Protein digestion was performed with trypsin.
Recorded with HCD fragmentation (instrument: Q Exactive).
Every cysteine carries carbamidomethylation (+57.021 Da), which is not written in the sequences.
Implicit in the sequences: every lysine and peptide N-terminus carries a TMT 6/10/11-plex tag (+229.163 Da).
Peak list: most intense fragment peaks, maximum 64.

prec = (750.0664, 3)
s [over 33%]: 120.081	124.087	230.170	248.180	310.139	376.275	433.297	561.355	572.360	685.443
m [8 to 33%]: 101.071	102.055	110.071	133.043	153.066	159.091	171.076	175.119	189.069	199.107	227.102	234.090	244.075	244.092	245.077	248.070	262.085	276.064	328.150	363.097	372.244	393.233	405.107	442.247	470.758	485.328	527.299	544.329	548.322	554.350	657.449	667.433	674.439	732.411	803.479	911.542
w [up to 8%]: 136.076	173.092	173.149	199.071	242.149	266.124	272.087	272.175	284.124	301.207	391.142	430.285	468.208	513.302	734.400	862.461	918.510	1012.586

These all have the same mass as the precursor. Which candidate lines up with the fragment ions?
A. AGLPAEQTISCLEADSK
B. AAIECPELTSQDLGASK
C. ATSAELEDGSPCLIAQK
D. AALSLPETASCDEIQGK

Answer: D
Matches among the b and y ions: 2 for A, 4 for B, 2 for C and 13 for D.

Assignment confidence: secure
Peaks accounted for:
- 376.275: y_1
- 433.297: y_2
- 561.355: y_3
- 674.439: y_4
- 803.479: y_5
- 918.510: y_6
- 301.207: b_1
- 372.244: b_2
- 485.328: b_3
- 572.360: b_4
- 685.443: b_5
- 911.542: b_7
- 1012.586: b_8
- 544.329: y_3-NH3
- 554.350: b_4-H2O
- 667.433: b_5-H2O
- 657.449: a_5
- 173.092: int TA
- 199.107: int PE-CO
- 227.102: int PE
- 242.149: int IQ
- 245.077: int DE
- 248.070: int SC
- 276.064: int CD
- 310.139: int PET-H2O
- 328.150: int PET
- 363.097: int SCD
- 405.107: int CDE
- 101.071: immonium Q
- 102.055: immonium E
- 133.043: immonium C(cam)
- 230.170: whole tag